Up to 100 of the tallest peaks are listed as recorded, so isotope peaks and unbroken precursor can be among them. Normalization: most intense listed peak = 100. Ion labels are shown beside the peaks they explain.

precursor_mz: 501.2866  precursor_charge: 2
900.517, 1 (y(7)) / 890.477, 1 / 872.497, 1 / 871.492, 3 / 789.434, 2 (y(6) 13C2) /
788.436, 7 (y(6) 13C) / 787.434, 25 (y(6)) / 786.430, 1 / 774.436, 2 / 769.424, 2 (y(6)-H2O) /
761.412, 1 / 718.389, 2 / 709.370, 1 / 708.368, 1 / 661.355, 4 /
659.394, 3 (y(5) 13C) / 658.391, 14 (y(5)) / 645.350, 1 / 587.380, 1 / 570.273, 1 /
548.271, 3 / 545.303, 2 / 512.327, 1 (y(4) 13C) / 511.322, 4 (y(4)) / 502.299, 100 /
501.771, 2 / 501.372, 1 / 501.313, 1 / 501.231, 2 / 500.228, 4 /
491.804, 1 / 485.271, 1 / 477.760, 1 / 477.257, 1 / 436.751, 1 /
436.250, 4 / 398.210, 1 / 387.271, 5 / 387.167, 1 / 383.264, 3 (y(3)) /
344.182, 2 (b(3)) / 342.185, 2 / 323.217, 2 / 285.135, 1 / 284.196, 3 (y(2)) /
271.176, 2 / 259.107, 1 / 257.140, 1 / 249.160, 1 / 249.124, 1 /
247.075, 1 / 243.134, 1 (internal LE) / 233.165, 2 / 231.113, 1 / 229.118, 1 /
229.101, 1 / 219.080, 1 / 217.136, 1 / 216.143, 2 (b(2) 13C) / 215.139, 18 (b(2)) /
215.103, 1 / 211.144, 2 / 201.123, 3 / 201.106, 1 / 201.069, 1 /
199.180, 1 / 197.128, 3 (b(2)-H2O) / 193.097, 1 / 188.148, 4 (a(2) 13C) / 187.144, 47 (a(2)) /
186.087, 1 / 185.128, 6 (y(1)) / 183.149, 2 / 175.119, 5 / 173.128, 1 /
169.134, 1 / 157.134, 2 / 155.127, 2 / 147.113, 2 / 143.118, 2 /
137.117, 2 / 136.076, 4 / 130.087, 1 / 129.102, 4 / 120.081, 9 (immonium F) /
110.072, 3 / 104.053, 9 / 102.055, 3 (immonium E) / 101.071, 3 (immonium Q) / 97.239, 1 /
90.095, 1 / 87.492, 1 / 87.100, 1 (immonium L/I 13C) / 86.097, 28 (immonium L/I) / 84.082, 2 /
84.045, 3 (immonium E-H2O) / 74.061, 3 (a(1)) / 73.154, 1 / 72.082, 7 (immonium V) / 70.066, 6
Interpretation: TLEFQVVR(+10)
Confidence: secure, 99%
Could also be: none
Modified residues: a heavy SILAC label on R8; Elemental formula: C39[13C]6H74N8[15N]4O13; Error: +0.5 ppm; Matched intensity: 47%; Bonds covered: 7 of 7; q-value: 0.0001; Taxon: Drosophila melanogaster; Precursor neutral mass: 1000.559 Da

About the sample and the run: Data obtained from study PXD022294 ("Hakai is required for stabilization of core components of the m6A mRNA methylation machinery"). Organism: Drosophila melanogaster. Protease: trypsin. Spectra were recorded on Q Exactive Plus using HCD fragmentation.